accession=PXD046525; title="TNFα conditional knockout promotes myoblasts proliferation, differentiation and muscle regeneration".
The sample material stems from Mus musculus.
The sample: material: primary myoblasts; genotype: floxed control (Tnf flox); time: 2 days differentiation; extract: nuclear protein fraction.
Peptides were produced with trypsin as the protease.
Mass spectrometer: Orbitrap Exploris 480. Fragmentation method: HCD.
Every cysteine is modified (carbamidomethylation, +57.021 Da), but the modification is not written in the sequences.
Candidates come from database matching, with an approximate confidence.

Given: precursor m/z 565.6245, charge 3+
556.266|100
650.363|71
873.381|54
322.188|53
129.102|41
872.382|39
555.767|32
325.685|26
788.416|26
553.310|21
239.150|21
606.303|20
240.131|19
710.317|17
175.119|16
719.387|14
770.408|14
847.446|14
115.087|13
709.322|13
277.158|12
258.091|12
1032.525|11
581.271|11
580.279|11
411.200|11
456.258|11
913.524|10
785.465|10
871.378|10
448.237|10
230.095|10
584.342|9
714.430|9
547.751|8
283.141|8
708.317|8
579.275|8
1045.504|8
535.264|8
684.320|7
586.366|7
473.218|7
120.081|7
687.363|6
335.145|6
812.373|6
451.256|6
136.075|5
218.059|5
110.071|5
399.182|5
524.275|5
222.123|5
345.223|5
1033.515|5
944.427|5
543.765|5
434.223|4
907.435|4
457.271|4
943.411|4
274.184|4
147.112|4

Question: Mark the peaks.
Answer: 175.119 [y1]; 277.158 [y5²⁺]; 325.685 [y6²⁺]; 456.258 [y4]; 553.310 [y5]; 650.363 [y6]; 687.363 [b6]; 770.408 [b7-H2O]; 788.416 [b7]; 1045.504 [b9]

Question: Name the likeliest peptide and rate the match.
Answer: {"KTQVTETPCPPPSPR": "confident"}
Probable second peptide in the scan: QKYEMLCR (2+, m/z 564.27): 448.237 [y3]; 579.275 [y4]; 708.317 [y5]; 871.378 [y6]